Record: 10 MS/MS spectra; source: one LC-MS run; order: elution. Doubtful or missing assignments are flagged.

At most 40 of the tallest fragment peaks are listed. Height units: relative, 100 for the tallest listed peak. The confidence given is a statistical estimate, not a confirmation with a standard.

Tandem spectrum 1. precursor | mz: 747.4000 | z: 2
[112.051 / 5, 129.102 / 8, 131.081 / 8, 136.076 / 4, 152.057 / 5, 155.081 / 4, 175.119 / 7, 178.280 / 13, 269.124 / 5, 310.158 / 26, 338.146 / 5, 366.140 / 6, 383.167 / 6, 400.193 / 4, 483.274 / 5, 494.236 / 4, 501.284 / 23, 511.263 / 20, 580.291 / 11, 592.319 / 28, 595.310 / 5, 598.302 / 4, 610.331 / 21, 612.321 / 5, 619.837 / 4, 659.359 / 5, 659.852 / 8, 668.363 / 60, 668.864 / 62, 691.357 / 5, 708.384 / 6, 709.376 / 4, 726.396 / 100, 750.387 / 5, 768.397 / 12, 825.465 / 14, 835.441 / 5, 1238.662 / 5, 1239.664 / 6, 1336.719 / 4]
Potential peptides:
1. SAPGGGNKVPQK[Biotin]K [40%]
2. something else [60%]
Fragment matches:
[112.051 / 5 = ?, 129.102 / 8 = y1-H2O, 131.081 / 8 = a2, 136.076 / 4 = ?, 152.057 / 5 = ?, 155.081 / 4 = int(PG), 175.119 / 7 = ?, 178.280 / 13 = ?, 269.124 / 5 = int(PGGG), 310.158 / 26 = ?, 338.146 / 5 = ?, 366.140 / 6 = ?, 383.167 / 6 = int(PGGGN), 400.193 / 4 = ?, 483.274 / 5 = y2-H2O, 494.236 / 4 = ?, 501.284 / 23 = y2, 511.263 / 20 = int(PGGGNK), 580.291 / 11 = int(PQK[Biotin]), 592.319 / 28 = ?, 595.310 / 5 = ?, 598.302 / 4 = ?, 610.331 / 21 = ?, 612.321 / 5 = y3-NH3, 619.837 / 4 = y10++, 659.359 / 5 = ?, 659.852 / 8 = y11-NH3++, 668.363 / 60 = y11++, 668.864 / 62 = y11++ isotope, 691.357 / 5 = ?, 708.384 / 6 = y4-H2O, 709.376 / 4 = y4-NH3, 726.396 / 100 = y4, 750.387 / 5 = b9-H2O, 768.397 / 12 = b9, 825.465 / 14 = y5, 835.441 / 5 = ?, 1238.662 / 5 = y10, 1239.664 / 6 = y10 isotope, 1336.719 / 4 = ?]

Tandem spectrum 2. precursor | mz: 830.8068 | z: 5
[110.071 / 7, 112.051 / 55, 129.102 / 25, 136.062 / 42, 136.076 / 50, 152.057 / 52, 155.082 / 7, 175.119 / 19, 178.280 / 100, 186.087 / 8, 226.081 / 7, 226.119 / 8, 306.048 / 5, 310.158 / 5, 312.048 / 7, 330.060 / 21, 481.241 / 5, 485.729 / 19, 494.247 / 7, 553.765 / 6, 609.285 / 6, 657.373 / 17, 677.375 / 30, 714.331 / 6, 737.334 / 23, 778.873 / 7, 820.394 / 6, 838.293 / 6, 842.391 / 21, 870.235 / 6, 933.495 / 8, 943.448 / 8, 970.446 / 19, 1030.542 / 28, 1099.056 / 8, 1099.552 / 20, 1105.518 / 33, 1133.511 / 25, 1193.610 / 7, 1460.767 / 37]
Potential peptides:
1. RHEAYGQQYPGQGPPTGQPPYGGHQPGLYPQQPNYKR picked at isotope +1 [85%]
2. something else [15%]
Fragment matches:
[110.071 / 7 = imm(H), 112.051 / 55 = ?, 129.102 / 25 = ?, 136.062 / 42 = ?, 136.076 / 50 = imm(Y), 152.057 / 52 = ?, 155.082 / 7 = ?, 175.119 / 19 = y1, 178.280 / 100 = ?, 186.087 / 8 = ?, 226.081 / 7 = ?, 226.119 / 8 = ?, 306.048 / 5 = ?, 310.158 / 5 = ?, 312.048 / 7 = ?, 330.060 / 21 = ?, 481.241 / 5 = int(PPTGQ), 485.729 / 19 = b8++, 494.247 / 7 = b4, 553.765 / 6 = ?, 609.285 / 6 = ?, 657.373 / 17 = ?, 677.375 / 30 = y5, 714.331 / 6 = b6, 737.334 / 23 = ?, 778.873 / 7 = ?, 820.394 / 6 = ?, 838.293 / 6 = ?, 842.391 / 21 = b7, 870.235 / 6 = ?, 933.495 / 8 = y7, 943.448 / 8 = ?, 970.446 / 19 = b8, 1030.542 / 28 = y8, 1099.056 / 8 = y19++, 1099.552 / 20 = y19++ isotope, 1105.518 / 33 = a9, 1133.511 / 25 = b9, 1193.610 / 7 = y9, 1460.767 / 37 = y12]

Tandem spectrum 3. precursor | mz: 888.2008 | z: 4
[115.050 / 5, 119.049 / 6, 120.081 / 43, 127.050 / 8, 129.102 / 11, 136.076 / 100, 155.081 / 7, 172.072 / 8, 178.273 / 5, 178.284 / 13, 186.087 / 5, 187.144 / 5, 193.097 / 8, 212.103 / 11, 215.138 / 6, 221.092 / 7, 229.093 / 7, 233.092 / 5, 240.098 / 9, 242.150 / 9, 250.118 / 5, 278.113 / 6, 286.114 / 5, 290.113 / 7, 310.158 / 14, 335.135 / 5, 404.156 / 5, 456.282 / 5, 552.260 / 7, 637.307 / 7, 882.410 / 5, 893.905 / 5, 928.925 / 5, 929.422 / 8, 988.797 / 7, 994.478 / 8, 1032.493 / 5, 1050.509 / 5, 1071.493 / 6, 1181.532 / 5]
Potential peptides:
1. ITIQIPK[Biotin]GTVMVGKPSSHSQYTSSGSVSSSGSK picked at isotope +1 [30%]
2. ITIQIPKGTVMVGK[Biotin]PSSHSQYTSSGSVSSSGSK picked at isotope +1 [10%]
3. something else [60%]
Too few site-determining ions to place the modification firmly.
Fragment matches (top candidate):
[115.050 / 5 = ?, 119.049 / 6 = ?, 120.081 / 43 = ?, 127.050 / 8 = ?, 129.102 / 11 = y1-H2O, 136.076 / 100 = imm(Y), 155.081 / 7 = ?, 172.072 / 8 = ?, 178.273 / 5 = ?, 178.284 / 13 = ?, 186.087 / 5 = ?, 187.144 / 5 = a2, 193.097 / 8 = ?, 212.103 / 11 = ?, 215.138 / 6 = b2, 221.092 / 7 = ?, 229.093 / 7 = ?, 233.092 / 5 = ?, 240.098 / 9 = ?, 242.150 / 9 = ?, 250.118 / 5 = ?, 278.113 / 6 = ?, 286.114 / 5 = ?, 290.113 / 7 = ?, 310.158 / 14 = ?, 335.135 / 5 = ?, 404.156 / 5 = ?, 456.282 / 5 = b4, 552.260 / 7 = y6, 637.307 / 7 = ?, 882.410 / 5 = y10, 893.905 / 5 = ?, 928.925 / 5 = y19++, 929.422 / 8 = y19++ isotope, 988.797 / 7 = ?, 994.478 / 8 = ?, 1032.493 / 5 = ?, 1050.509 / 5 = ?, 1071.493 / 6 = ?, 1181.532 / 5 = ?]

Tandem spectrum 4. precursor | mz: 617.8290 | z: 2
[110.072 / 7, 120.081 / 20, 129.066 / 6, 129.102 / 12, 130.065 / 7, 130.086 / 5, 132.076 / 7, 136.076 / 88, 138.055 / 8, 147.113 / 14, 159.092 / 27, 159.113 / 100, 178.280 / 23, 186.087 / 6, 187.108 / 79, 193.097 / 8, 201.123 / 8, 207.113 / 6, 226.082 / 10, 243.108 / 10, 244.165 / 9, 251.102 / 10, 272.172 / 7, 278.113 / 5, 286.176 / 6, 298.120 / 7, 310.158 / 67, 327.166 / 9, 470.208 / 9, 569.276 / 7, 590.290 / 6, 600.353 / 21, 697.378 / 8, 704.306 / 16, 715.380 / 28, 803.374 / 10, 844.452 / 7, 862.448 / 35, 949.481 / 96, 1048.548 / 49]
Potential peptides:
1. SVVSFDK[Biotin]VK [90%]
Fragment matches:
[110.072 / 7 = ?, 120.081 / 20 = imm(F), 129.066 / 6 = ?, 129.102 / 12 = y1-H2O, 130.065 / 7 = ?, 130.086 / 5 = y1-NH3, 132.076 / 7 = ?, 136.076 / 88 = ?, 138.055 / 8 = ?, 147.113 / 14 = y1, 159.092 / 27 = ?, 159.113 / 100 = a2, 178.280 / 23 = ?, 186.087 / 6 = ?, 187.108 / 79 = b2, 193.097 / 8 = ?, 201.123 / 8 = ?, 207.113 / 6 = ?, 226.082 / 10 = ?, 243.108 / 10 = ?, 244.165 / 9 = ?, 251.102 / 10 = ?, 272.172 / 7 = ?, 278.113 / 5 = ?, 286.176 / 6 = b3, 298.120 / 7 = ?, 310.158 / 67 = ?, 327.166 / 9 = ?, 470.208 / 9 = int(DK[Biotin]), 569.276 / 7 = int(DK[Biotin]V), 590.290 / 6 = ?, 600.353 / 21 = y3, 697.378 / 8 = ?, 704.306 / 16 = int(SFDK[Biotin]), 715.380 / 28 = y4, 803.374 / 10 = ?, 844.452 / 7 = ?, 862.448 / 35 = y5, 949.481 / 96 = y6, 1048.548 / 49 = y7]

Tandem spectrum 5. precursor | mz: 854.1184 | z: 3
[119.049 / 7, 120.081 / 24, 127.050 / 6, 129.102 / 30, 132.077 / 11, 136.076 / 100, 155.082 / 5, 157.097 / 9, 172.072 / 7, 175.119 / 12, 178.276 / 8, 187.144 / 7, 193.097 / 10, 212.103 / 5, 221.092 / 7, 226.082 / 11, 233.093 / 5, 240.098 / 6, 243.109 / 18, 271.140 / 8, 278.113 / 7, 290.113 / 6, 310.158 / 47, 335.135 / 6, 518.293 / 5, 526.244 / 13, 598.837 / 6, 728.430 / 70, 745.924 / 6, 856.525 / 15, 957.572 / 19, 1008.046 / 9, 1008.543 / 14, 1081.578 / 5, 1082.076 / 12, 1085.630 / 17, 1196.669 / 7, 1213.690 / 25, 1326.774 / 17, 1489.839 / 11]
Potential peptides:
1. GVNQFGNK[Biotin]YIQQTKPLTLER [85%]
2. something else [15%]
Fragment matches:
[119.049 / 7 = ?, 120.081 / 24 = imm(F), 127.050 / 6 = ?, 129.102 / 30 = a2, 132.077 / 11 = ?, 136.076 / 100 = imm(Y), 155.082 / 5 = ?, 157.097 / 9 = b2, 172.072 / 7 = int(GN), 175.119 / 12 = y1, 178.276 / 8 = ?, 187.144 / 7 = ?, 193.097 / 10 = ?, 212.103 / 5 = ?, 221.092 / 7 = ?, 226.082 / 11 = ?, 233.093 / 5 = ?, 240.098 / 6 = ?, 243.109 / 18 = int(NQ), 271.140 / 8 = b3, 278.113 / 7 = ?, 290.113 / 6 = ?, 310.158 / 47 = ?, 335.135 / 6 = ?, 518.293 / 5 = y4, 526.244 / 13 = int(GNK[Biotin]), 598.837 / 6 = y10-NH3++, 728.430 / 70 = y6, 745.924 / 6 = ?, 856.525 / 15 = y7, 957.572 / 19 = y8, 1008.046 / 9 = y15++, 1008.543 / 14 = y15++ isotope, 1081.578 / 5 = y16++, 1082.076 / 12 = y16++ isotope, 1085.630 / 17 = y9, 1196.669 / 7 = y10-NH3, 1213.690 / 25 = y10, 1326.774 / 17 = y11, 1489.839 / 11 = y12]

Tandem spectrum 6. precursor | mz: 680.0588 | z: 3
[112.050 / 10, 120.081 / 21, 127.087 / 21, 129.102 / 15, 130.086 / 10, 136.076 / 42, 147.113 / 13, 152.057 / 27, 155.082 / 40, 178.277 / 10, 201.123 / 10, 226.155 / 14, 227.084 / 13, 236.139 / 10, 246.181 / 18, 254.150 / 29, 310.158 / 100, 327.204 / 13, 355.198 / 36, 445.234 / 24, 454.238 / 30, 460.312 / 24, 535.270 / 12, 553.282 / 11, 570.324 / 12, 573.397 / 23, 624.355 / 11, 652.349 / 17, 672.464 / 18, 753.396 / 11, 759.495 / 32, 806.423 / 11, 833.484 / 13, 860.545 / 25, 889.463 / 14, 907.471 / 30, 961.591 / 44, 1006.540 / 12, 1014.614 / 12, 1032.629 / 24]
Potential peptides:
1. GPVTPTK[Biotin]VATTSVITIVK [90%]
Fragment matches:
[112.050 / 10 = ?, 120.081 / 21 = ?, 127.087 / 21 = a2, 129.102 / 15 = y1-H2O, 130.086 / 10 = y1-NH3, 136.076 / 42 = ?, 147.113 / 13 = y1, 152.057 / 27 = ?, 155.082 / 40 = b2, 178.277 / 10 = ?, 201.123 / 10 = int(VT), 226.155 / 14 = a3, 227.084 / 13 = ?, 236.139 / 10 = b3-H2O, 246.181 / 18 = y2, 254.150 / 29 = b3, 310.158 / 100 = ?, 327.204 / 13 = a4, 355.198 / 36 = b4, 445.234 / 24 = b7-H2O++, 454.238 / 30 = b7++, 460.312 / 24 = y4, 535.270 / 12 = int(PTK[Biotin]-H2O), 553.282 / 11 = int(PTK[Biotin]), 570.324 / 12 = ?, 573.397 / 23 = y5, 624.355 / 11 = ?, 652.349 / 17 = int(PTK[Biotin]V), 672.464 / 18 = y6, 753.396 / 11 = ?, 759.495 / 32 = y7, 806.423 / 11 = ?, 833.484 / 13 = y14-H2O++, 860.545 / 25 = y8, 889.463 / 14 = b7-H2O, 907.471 / 30 = b7, 961.591 / 44 = y9, 1006.540 / 12 = b8, 1014.614 / 12 = y10-H2O, 1032.629 / 24 = y10]

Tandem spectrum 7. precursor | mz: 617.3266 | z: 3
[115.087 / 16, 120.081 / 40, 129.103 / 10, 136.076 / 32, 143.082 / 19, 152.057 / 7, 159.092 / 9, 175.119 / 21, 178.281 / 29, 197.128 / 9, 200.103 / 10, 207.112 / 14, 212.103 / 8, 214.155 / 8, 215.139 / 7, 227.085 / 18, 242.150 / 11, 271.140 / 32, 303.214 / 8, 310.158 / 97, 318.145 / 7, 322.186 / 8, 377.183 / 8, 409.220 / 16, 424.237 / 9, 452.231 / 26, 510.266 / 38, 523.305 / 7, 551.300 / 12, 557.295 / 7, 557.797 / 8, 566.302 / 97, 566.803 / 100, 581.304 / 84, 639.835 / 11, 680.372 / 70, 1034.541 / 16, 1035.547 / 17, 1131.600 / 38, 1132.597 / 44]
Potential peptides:
1. AAQLTSFPK[Biotin]VATSFR [90%]
Fragment matches:
[115.087 / 16 = a2, 120.081 / 40 = imm(F), 129.103 / 10 = ?, 136.076 / 32 = ?, 143.082 / 19 = b2, 152.057 / 7 = ?, 159.092 / 9 = ?, 175.119 / 21 = y1, 178.281 / 29 = ?, 197.128 / 9 = int(LT-H2O), 200.103 / 10 = int(AQ), 207.112 / 14 = ?, 212.103 / 8 = ?, 214.155 / 8 = int(QL-CO), 215.139 / 7 = int(LT), 227.085 / 18 = ?, 242.150 / 11 = int(QL), 271.140 / 32 = b3, 303.214 / 8 = ?, 310.158 / 97 = ?, 318.145 / 7 = ?, 322.186 / 8 = y2, 377.183 / 8 = ?, 409.220 / 16 = y3, 424.237 / 9 = int(PK[Biotin]-CO), 452.231 / 26 = int(PK[Biotin]), 510.266 / 38 = y4, 523.305 / 7 = ?, 551.300 / 12 = int(PK[Biotin]V), 557.295 / 7 = y8-H2O++, 557.797 / 8 = y8-H2O++ isotope, 566.302 / 97 = y8++, 566.803 / 100 = y8++ isotope, 581.304 / 84 = y5, 639.835 / 11 = y9++, 680.372 / 70 = y6, 1034.541 / 16 = y7, 1035.547 / 17 = y7 isotope, 1131.600 / 38 = y8, 1132.597 / 44 = y8 isotope]

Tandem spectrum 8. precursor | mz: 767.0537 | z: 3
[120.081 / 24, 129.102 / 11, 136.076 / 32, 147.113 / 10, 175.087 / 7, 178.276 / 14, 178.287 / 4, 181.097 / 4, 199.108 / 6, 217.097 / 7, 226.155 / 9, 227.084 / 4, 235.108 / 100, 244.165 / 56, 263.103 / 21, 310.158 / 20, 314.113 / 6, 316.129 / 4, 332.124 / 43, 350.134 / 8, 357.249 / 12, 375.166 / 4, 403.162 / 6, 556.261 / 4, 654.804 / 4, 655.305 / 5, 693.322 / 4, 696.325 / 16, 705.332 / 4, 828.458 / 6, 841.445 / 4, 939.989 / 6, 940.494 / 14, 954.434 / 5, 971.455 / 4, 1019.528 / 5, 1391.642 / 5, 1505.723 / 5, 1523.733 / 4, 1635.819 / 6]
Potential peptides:
1. DFSAPTLEDHFNK[Biotin]TILPK [35%]
2. something else [65%]
Fragment matches:
[120.081 / 24 = imm(F), 129.102 / 11 = y1-H2O, 136.076 / 32 = ?, 147.113 / 10 = y1, 175.087 / 7 = ?, 178.276 / 14 = ?, 178.287 / 4 = ?, 181.097 / 4 = int(PT-H2O), 199.108 / 6 = int(PT), 217.097 / 7 = ?, 226.155 / 9 = y2-H2O, 227.084 / 4 = ?, 235.108 / 100 = a2, 244.165 / 56 = y2, 263.103 / 21 = b2, 310.158 / 20 = ?, 314.113 / 6 = ?, 316.129 / 4 = ?, 332.124 / 43 = b3-H2O, 350.134 / 8 = b3, 357.249 / 12 = y3, 375.166 / 4 = ?, 403.162 / 6 = b4-H2O, 556.261 / 4 = int(PTLED), 654.804 / 4 = ?, 655.305 / 5 = ?, 693.322 / 4 = int(PTLEDH), 696.325 / 16 = ?, 705.332 / 4 = ?, 828.458 / 6 = ?, 841.445 / 4 = ?, 939.989 / 6 = y14++, 940.494 / 14 = ?, 954.434 / 5 = ?, 971.455 / 4 = ?, 1019.528 / 5 = ?, 1391.642 / 5 = ?, 1505.723 / 5 = ?, 1523.733 / 4 = ?, 1635.819 / 6 = ?]

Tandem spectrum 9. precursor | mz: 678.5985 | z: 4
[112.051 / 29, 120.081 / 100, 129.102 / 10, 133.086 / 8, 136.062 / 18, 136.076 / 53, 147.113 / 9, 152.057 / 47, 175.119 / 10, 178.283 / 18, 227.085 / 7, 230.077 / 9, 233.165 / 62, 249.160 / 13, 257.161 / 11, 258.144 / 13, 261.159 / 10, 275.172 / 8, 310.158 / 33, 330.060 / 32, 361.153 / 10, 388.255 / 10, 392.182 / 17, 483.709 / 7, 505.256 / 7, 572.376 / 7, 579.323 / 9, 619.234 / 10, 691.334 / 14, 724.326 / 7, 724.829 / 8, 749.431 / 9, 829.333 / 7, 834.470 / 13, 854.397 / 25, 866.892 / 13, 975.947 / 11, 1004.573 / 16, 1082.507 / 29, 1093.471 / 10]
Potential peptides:
1. FLGGDM[Oxidation]EHTHLVK[Biotin]GLDFALLQK [35%]
2. something else [65%]
Fragment matches:
[112.051 / 29 = ?, 120.081 / 100 = imm(F), 129.102 / 10 = y1-H2O, 133.086 / 8 = ?, 136.062 / 18 = ?, 136.076 / 53 = ?, 147.113 / 9 = y1, 152.057 / 47 = ?, 175.119 / 10 = ?, 178.283 / 18 = ?, 227.085 / 7 = ?, 230.077 / 9 = int(GGD), 233.165 / 62 = a2, 249.160 / 13 = ?, 257.161 / 11 = y2-H2O, 258.144 / 13 = y2-NH3, 261.159 / 10 = b2, 275.172 / 8 = y2, 310.158 / 33 = ?, 330.060 / 32 = ?, 361.153 / 10 = ?, 388.255 / 10 = y3, 392.182 / 17 = ?, 483.709 / 7 = ?, 505.256 / 7 = ?, 572.376 / 7 = y5, 579.323 / 9 = ?, 619.234 / 10 = ?, 691.334 / 14 = ?, 724.326 / 7 = ?, 724.829 / 8 = ?, 749.431 / 9 = ?, 829.333 / 7 = ?, 834.470 / 13 = y7, 854.397 / 25 = b13++, 866.892 / 13 = ?, 975.947 / 11 = ?, 1004.573 / 16 = y9, 1082.507 / 29 = ?, 1093.471 / 10 = ?]

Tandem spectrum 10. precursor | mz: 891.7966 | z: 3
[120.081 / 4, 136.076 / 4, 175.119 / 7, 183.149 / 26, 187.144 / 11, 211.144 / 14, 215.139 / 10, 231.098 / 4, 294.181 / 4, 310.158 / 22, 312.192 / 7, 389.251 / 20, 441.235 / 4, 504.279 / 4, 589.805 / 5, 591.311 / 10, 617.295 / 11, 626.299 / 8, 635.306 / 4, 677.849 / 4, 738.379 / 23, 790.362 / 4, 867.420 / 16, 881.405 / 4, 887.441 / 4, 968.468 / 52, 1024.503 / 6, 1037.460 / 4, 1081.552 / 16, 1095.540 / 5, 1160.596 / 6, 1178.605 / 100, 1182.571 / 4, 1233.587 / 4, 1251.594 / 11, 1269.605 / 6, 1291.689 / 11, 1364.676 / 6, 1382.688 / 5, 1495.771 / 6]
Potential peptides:
1. LTGNFK[Biotin]HASSILPITEFSDITR [90%]
Fragment matches:
[120.081 / 4 = imm(F), 136.076 / 4 = ?, 175.119 / 7 = y1, 183.149 / 26 = int(LP-CO), 187.144 / 11 = a2, 211.144 / 14 = int(LP), 215.139 / 10 = b2, 231.098 / 4 = int(TE), 294.181 / 4 = int(PIT-H2O), 310.158 / 22 = ?, 312.192 / 7 = int(PIT), 389.251 / 20 = y3, 441.235 / 4 = int(PITE), 504.279 / 4 = y4, 589.805 / 5 = y10++, 591.311 / 10 = y5, 617.295 / 11 = ?, 626.299 / 8 = b10-H2O++, 635.306 / 4 = b10++, 677.849 / 4 = ?, 738.379 / 23 = y6, 790.362 / 4 = ?, 867.420 / 16 = y7, 881.405 / 4 = ?, 887.441 / 4 = b6, 968.468 / 52 = y8, 1024.503 / 6 = b7, 1037.460 / 4 = ?, 1081.552 / 16 = y9, 1095.540 / 5 = b8, 1160.596 / 6 = y10-H2O, 1178.605 / 100 = y10, 1182.571 / 4 = b9, 1233.587 / 4 = ?, 1251.594 / 11 = b10-H2O, 1269.605 / 6 = b10, 1291.689 / 11 = y11, 1364.676 / 6 = b11-H2O, 1382.688 / 5 = b11, 1495.771 / 6 = b12]

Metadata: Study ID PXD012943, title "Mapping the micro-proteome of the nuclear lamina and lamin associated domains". Sample species: Mus musculus. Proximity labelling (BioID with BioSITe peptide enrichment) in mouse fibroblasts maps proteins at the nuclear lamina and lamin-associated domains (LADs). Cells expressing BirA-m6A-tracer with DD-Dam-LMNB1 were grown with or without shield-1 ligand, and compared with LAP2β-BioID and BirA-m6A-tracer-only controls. The digest was prepared with trypsin. Instrument: LTQ Orbitrap, HCD.